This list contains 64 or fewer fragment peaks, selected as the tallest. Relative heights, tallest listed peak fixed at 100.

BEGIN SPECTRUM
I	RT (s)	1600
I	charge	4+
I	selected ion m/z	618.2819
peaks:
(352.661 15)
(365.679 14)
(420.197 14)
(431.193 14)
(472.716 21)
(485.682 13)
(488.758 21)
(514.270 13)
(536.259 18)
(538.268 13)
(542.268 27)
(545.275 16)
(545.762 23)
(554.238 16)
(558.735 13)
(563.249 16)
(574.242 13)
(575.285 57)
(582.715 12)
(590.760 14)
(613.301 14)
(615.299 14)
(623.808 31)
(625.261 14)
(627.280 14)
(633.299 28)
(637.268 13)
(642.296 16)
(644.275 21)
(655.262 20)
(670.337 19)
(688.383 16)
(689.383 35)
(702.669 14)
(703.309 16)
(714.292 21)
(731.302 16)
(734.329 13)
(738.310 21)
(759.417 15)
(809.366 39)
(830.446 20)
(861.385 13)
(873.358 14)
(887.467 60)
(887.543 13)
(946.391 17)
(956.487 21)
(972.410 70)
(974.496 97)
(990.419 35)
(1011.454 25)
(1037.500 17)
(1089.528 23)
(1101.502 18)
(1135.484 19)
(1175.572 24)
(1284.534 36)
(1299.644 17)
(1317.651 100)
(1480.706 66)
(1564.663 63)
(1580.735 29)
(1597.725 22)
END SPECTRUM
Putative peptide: YANSHASSATYAASNSGAALHGYAK - 99%
Modifications: none | Molecular formula: C106H156N32O37 | Precursor mass error: -13.1 ppm | Protein match: Fibroin 2A (A0A8K1SRZ6) | Location: 249-273 | Order taken from the database: Y1-H5, S8-T10, S14-N15, A19-L20, H21-K25
Annotation: y5 (575.285); y7 (759.417); y8 (830.446); y9 (887.467); y10 (974.496); y12 (1175.572); y13(2+) (623.808); y14 (1317.651); y15 (1480.706); y20(3+) (633.299); b6 (644.275); b7 (731.302); b10 (990.419); y10-H2O (956.487); y11-NH3(2+) (536.259); y13-NH3(2+) (615.299); y14-H2O (1299.644); b10-H2O (972.410); b11-H2O (1135.484); a7 (703.309)

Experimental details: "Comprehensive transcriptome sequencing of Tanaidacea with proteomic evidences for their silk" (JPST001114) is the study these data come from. The sample derives from Zeuxo ezoensis. Protein digestion was performed with trypsin. The peptides were measured on timsTOF Pro.